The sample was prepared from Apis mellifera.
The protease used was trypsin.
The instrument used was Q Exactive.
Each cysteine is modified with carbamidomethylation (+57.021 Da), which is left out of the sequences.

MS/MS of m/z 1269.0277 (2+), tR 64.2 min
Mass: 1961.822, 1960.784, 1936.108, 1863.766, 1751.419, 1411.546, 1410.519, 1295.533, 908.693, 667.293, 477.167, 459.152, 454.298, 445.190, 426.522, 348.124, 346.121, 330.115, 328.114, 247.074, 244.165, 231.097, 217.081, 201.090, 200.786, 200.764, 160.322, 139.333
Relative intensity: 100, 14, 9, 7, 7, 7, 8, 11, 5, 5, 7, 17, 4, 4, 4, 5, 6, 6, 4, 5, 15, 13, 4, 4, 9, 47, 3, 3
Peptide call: MDTEVPPLEDDTEEASRMEEVD
Confidence: 0.60
Neutral mass: 2536.041 Da
Annotation: y17 (1961.822), b4-H2O (459.152), int TE (231.097), y11 (1295.533), b4 (477.167), b3-H2O (330.115), int DTE (346.121), int PPLEDD (667.293), b3 (348.124), b2 (247.074), int DTEV (445.190), int DT (217.081), int DTE-H2O (328.114)